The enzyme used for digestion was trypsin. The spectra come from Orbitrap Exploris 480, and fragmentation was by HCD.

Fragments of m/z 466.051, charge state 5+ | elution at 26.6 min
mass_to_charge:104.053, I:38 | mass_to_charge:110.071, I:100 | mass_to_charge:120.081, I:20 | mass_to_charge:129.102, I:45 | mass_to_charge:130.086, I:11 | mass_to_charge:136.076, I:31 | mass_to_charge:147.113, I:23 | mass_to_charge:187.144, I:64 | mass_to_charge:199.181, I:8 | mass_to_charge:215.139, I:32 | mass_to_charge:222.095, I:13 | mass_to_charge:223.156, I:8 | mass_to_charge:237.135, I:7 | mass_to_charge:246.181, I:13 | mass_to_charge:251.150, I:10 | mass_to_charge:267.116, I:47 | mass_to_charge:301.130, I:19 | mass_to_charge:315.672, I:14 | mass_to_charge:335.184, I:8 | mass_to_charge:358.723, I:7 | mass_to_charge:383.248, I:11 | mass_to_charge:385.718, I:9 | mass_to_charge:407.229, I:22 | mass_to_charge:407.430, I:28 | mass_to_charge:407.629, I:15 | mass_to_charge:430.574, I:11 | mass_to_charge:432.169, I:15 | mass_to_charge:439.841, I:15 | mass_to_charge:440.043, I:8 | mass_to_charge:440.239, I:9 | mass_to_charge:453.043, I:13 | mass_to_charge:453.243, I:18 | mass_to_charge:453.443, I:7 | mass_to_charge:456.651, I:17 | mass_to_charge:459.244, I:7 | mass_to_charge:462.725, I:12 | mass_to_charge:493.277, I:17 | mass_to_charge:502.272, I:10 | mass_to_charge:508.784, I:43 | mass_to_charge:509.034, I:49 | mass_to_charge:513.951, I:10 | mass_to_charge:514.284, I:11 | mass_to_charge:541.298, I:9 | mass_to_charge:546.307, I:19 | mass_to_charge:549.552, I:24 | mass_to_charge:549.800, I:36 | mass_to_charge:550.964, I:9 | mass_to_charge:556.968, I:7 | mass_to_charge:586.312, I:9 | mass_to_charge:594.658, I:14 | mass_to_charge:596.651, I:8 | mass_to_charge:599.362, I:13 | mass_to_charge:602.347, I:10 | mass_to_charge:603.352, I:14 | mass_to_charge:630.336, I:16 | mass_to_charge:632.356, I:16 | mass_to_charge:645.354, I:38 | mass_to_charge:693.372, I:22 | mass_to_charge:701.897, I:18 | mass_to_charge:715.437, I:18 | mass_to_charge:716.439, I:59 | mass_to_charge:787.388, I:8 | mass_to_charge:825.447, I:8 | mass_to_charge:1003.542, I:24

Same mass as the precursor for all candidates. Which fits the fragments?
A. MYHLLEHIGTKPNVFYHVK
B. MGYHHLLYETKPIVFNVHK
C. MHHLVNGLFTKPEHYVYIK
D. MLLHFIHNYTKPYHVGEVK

Choice A, MYHLLEHIGTKPNVFYHVK. Series b and y, matched ions: 18 for A, 2 for B, 3 for C and 2 for D.

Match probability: 0.99
Peaks accounted for: immonium M at 104.053; immonium H at 110.071; immonium F at 120.081; y1-H2O at 129.102; y1-NH3 at 130.086; immonium Y at 136.076; y1 at 147.113; internal-HL-CO at 223.156; internal-HV at 237.135; y2 at 246.181; internal-HL at 251.150; a2 at 267.116; internal-YH at 301.130; y8 3+ at 335.184; y3 at 383.248; y17 5+ at 407.229; y17 5+ isotope at 407.430; y17 5+ 2nd isotope at 407.629; y11 3+ at 430.574; b3 at 432.169; y18 5+ at 439.841; y18 5+ isotope at 440.043; b7 2+ at 462.725; internal-HLLE at 493.277; y8 2+ at 502.272; y13 3+ at 513.951; y13 3+ isotope at 514.284; y4 at 546.307; y14 3+ at 556.968; y15 3+ at 594.658; y16 3+ at 632.356; y11 2+ at 645.354; y5 at 693.372; y12 2+ at 701.897; b6 at 787.388; y8 at 1003.542